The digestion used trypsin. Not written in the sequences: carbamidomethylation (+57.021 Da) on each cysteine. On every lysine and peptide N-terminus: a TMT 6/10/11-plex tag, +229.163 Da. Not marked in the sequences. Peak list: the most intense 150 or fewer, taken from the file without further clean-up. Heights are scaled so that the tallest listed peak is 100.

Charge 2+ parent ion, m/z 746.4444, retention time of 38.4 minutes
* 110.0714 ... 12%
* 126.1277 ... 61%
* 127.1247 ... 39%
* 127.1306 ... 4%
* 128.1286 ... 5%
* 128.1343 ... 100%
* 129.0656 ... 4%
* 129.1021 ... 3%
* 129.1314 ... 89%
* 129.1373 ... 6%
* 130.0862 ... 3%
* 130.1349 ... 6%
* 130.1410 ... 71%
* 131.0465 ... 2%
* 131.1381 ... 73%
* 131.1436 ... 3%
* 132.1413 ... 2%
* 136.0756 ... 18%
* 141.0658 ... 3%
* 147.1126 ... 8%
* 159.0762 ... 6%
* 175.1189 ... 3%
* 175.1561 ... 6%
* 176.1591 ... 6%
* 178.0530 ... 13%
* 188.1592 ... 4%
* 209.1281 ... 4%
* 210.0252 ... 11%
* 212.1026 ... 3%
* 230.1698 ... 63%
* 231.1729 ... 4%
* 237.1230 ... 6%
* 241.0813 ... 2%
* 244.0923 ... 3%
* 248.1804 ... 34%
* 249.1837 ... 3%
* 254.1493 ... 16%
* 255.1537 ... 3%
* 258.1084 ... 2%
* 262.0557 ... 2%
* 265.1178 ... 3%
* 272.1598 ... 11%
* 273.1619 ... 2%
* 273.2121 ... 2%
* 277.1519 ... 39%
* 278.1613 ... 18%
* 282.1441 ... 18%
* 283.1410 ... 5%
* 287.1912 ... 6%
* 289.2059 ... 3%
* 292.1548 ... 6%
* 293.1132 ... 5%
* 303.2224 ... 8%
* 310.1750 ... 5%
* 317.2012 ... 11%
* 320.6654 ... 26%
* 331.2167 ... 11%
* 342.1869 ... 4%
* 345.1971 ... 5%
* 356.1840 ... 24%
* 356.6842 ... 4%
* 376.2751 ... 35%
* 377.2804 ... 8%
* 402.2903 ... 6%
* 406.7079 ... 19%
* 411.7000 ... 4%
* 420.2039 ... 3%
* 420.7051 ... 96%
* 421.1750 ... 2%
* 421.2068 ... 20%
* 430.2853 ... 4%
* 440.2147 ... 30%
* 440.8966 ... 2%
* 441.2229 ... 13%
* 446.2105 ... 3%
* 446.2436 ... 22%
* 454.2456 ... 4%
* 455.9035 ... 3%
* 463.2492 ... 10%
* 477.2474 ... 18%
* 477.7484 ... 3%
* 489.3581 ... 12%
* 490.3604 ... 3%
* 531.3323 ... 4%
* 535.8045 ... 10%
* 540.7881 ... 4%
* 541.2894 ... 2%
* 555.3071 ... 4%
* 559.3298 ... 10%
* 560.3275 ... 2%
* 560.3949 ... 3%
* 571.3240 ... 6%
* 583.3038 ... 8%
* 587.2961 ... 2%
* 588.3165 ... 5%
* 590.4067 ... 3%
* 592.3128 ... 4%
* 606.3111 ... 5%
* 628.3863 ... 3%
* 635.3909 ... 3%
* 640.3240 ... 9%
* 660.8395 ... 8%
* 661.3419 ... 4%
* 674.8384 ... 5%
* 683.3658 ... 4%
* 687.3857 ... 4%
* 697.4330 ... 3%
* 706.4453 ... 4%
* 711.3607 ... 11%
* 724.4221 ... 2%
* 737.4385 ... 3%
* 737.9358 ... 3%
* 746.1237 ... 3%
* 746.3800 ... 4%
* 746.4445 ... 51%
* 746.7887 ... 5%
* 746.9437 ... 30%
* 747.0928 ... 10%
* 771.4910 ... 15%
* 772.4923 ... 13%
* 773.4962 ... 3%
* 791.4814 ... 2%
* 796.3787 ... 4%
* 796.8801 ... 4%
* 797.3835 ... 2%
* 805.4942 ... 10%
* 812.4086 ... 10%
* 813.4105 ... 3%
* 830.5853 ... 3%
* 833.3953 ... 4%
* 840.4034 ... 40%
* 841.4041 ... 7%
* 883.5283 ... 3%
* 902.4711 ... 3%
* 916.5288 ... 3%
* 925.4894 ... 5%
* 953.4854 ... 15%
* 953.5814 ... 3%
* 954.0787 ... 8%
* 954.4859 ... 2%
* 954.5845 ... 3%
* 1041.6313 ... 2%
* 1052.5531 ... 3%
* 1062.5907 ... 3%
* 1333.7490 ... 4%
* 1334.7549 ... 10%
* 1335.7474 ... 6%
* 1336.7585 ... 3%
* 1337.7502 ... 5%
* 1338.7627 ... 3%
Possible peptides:
1) SIEQGGTTLK: good, 90%
Molecular formula: C59[13C]8H116N14[15N]2O21
Monoisotopic mass: 1490.8710 Da
Mass error: +2.2 ppm
Bond coverage: 7 of 9
Observed mass: 1490.874 Da
Residues the ladder does not order: G5-T7
Peak annotations:
reporter ion: 128.1343
reporter ion: 129.1314
reporter ion: 131.1381
reporter ion: 130.1410
whole tag: 230.1698
reporter ion: 126.1277
p²⁺: 746.4445
reporter ion: 127.1247
y(1): 376.2751
p²⁺ M+1: 746.9437
y(2): 489.3581
b(1): 317.2012
b(3): 559.3298
y(6): 805.4942
y(1) M+1: 377.2804
reporter ion: 130.1349
reporter ion: 129.1373
a(2): 402.2903
reporter ion: 128.1286
b(4): 687.3857
reporter ion: 127.1306
b(2): 430.2853
whole tag M+1: 231.1729
a(3): 531.3323
a(1): 289.2059
y(8): 1062.5907
b(7): 902.4711
y(2) M+1: 490.3604
y(7)-NH3: 916.5288
p-H2O²⁺ M+1: 737.9358
p-H2O²⁺: 737.4385
y(3): 590.4067
reporter ion: 131.1436
reporter ion M+1: 132.1413